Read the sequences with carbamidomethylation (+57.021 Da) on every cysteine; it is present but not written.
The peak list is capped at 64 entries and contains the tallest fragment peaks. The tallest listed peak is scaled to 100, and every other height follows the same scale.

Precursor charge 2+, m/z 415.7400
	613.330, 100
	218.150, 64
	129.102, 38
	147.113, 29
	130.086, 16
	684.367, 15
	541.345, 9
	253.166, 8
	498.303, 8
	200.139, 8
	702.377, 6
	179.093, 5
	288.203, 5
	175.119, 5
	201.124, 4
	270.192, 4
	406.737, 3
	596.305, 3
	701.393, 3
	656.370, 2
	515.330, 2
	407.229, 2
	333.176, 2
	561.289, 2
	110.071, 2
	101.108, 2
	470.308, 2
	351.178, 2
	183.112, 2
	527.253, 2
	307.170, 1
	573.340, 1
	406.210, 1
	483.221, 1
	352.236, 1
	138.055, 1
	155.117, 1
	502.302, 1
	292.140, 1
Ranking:
- LRVEDAK [95%]
Elemental formula: C35H63N11O12 | Mass error: -0.4 ppm | Backbone bonds with an ion: 4 of 6 | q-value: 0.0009 | Protein match: RuBisCO large subunit-binding protein subunit alpha, chloroplastic (AXG93_509s1240, A0A176WBB0) | Observed mass: 829.465 Da
Ion assignments:
147.113,y1
218.150,y2
333.176,y3
561.289,y5
270.192,b2
498.303,b4
613.330,b5
307.170,b5++
684.367,b6
129.102,y1-H2O
130.086,y1-NH3
200.139,y2-H2O
201.124,y2-NH3
253.166,b2-NH3
352.236,b3-NH3
596.305,b5-NH3
470.308,a4
656.370,a6
406.737,prec-H2O++
407.229,prec-NH3++
101.108,imm K

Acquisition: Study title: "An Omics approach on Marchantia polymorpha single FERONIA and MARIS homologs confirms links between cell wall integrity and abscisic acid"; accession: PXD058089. The sample is from Marchantia polymorpha. The digesting enzyme was trypsin. Fragmentation by HCD; spectra measured on Q Exactive Plus.